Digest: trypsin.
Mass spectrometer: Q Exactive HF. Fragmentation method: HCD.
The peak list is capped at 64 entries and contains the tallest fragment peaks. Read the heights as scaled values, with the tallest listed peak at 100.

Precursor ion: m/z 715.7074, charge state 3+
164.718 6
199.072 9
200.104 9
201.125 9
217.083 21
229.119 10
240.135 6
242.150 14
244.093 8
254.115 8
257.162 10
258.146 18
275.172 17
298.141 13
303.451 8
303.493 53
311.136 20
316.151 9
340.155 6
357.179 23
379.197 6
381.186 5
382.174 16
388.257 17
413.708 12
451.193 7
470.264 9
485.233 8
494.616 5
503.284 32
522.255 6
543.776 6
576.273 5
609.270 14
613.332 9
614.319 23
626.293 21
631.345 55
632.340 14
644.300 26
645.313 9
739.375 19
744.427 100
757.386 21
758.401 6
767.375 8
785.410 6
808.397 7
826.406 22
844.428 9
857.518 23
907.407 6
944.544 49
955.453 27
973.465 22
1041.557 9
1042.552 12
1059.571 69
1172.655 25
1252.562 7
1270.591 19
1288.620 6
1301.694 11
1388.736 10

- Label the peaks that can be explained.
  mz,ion
275.172,y2
388.257,y3
503.284,y4
631.345,y5
744.427,y6
857.518,y7
944.544,y8
1059.571,y9
1172.655,y10
1301.694,y11
1388.736,y12
200.104,b2
644.300,b8
757.386,b9
973.465,b11
257.162,y2-H2O
258.146,y2-NH3
613.332,y5-H2O
614.319,y5-NH3
1041.557,y9-H2O
1042.552,y9-NH3
254.115,b3-NH3
311.136,b4-NH3
381.186,b5-H2O
382.174,b5-NH3
626.293,b8-H2O
739.375,b9-H2O
826.406,b10-H2O
955.453,b11-H2O
1270.591,b14-H2O
199.072,int. SE-H2O
201.125,int. LS
217.083,int. SE
229.119,int. LD
242.150,int. LQ
244.093,int. QD
298.141,int. LDS-H2O
316.151,int. LDS
357.179,int. LQD
470.264,int. LLQD

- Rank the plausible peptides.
  QAAGASTGLSELDSLLQDLQK
P(correct): 99%

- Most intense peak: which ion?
  The m/z 744.427 peak is y6, meaning the last 6 residues (LQDLQK), charge 1+.

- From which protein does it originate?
  Paxillin (Pax, Q9BPQ9), residues 119 to 139; it is shared, with other genes numbering 1.

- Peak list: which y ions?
  y2, y3, y4, y5, y6, y7, y8, y9, y10, y11 and y12.

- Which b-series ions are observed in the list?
  b2, b8, b9 and b11.